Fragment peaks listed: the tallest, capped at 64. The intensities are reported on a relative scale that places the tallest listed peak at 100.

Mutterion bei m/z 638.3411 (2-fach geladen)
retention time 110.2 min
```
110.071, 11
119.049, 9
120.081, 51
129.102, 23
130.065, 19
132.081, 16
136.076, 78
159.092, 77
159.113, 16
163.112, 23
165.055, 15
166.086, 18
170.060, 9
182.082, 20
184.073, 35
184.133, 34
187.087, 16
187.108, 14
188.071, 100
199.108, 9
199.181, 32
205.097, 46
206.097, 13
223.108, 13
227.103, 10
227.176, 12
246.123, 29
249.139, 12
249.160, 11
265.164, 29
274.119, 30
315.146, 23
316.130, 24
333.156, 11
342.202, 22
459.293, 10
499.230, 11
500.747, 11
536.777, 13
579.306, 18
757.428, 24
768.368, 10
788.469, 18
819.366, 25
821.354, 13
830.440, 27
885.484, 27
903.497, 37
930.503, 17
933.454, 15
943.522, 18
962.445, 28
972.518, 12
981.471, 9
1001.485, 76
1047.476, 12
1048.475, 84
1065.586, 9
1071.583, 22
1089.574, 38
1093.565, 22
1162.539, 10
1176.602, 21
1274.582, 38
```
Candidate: VSWDTKLIQW, 99%
Modified residues: none
Formula: C61H90N14O16
Precursor error: +1.4 ppm
Explained intensity: 28%
Bonds covered: 7 of 9
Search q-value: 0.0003
Protein match: KAT8 regulatory NSL complex subunit 3 (KANSL3, Q9P2N6)
Taxon: Homo sapiens
Measured neutral mass: 1274.668 Da
Order not fixed by the main ion series: T5-L7
Marked peaks:
159.09	Imm-W
159.11	a_2
187.09	y_1-H2O
187.11	b_2
205.10	y_1
315.15	y_2-H2O
316.13	y_2-NH3
333.16	y_2
536.78	y_8-NH3²⁺
788.47	y_6
830.44	b_7
885.48	y_7-H2O
903.50	y_7
943.52	b_8
1071.58	b_9
1089.57	y_8
1176.60	y_9

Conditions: The sample was taken from Homo sapiens. Experimental condition: material: primary tumor tissue (colon); clinical group: colorectal adenocarcinoma; extract: HLA class I peptides (W6/32 immunoprecipitation). Protease: none. Source instrument: Orbitrap Ascend.